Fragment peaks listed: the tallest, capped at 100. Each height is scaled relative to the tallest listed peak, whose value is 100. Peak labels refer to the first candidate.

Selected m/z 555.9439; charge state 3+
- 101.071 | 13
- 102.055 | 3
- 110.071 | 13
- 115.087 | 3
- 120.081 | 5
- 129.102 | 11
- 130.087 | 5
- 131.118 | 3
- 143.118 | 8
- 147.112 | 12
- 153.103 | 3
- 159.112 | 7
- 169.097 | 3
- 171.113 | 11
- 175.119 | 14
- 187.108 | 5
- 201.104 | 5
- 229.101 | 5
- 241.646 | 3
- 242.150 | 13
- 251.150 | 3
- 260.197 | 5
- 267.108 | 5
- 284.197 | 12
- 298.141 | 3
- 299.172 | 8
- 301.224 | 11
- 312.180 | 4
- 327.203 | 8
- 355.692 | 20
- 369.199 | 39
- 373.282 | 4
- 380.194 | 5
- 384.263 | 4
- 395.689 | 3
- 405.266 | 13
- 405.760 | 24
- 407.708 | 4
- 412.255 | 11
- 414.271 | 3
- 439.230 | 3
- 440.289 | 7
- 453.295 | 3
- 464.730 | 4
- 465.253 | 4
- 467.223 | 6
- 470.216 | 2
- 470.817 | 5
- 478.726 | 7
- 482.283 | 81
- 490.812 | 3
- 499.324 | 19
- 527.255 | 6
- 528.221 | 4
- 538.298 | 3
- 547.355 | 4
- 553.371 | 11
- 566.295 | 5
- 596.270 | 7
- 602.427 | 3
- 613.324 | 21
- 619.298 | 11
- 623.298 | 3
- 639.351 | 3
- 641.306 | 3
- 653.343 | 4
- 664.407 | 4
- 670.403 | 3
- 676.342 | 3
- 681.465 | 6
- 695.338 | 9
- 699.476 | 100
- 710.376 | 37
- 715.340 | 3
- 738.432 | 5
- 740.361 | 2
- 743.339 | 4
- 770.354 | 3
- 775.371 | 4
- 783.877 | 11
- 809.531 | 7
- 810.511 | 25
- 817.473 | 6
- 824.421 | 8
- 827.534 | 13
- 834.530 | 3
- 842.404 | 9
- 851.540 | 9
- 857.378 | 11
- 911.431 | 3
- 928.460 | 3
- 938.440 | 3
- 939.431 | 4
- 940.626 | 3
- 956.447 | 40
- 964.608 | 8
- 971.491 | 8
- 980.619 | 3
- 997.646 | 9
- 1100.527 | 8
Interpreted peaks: imm E at 102.055; imm H at 110.071; imm F at 120.081; a2+ at 159.112; b2-H2O+ at 169.097; y1+ at 175.119; b2+ at 187.108; internal-PM-CO at 201.104; internal-PM at 229.101; y4++ at 241.646; internal-LH at 251.150; internal-HE at 267.108; b3-H2O+ at 298.141; y2+ at 312.180; y6++ at 355.692; y3+ at 369.199; internal-ELH at 380.194; y4-NH3+ at 465.253; internal-SELH at 467.223; b8-NH3++ at 470.216; b8++ at 478.726; y4+ at 482.283; b9++ at 527.255; internal-HEFN at 528.221; a5+ at 538.298; b5+ at 566.295; y5+ at 613.324; y10++ at 619.298; b6+ at 695.338; y6+ at 710.376; y12++ at 740.361; y13-NH3++ at 775.371; y13++ at 783.877; y7+ at 824.421; b7+ at 842.404; b8-H2O+ at 938.440; b8+ at 956.447; y8+ at 971.491; y9+ at 1100.527
Candidate: VSELHEFNPMLGHR (99%)
Monoisotopic mass: 1664.8093 Da
Precursor error: +0.3 ppm
Intensity explained: 46%
From protein: Pyruvate, phosphate dikinase (Amuc_1974, B2UNS1)
Taxon: Akkermansia muciniphila
Residues whose order the peaks leave open: E3-L4
Further peaks fit a co-eluting peptide: LGIQPTKLLK/2 at m/z 555.87, with y1+ at 147.112; b2+ at 171.113; y2+ at 260.197; b3+ at 284.197; y3+ at 373.282; b4+ at 412.255; y5+ at 602.427; y6+ at 699.476; y7+ at 827.534; b8+ at 851.540; y9+ at 997.646

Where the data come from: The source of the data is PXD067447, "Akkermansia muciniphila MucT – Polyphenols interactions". Derived from Akkermansia muciniphila ATCC BAA-835. The sample: strain: MucT (ATCC BAA-835); material: cells; medium: basal medium; treatment: vehicle control; time: 21 h. Protein digestion was performed with trypsin. Data were collected with HCD fragmentation on Orbitrap Exploris 480.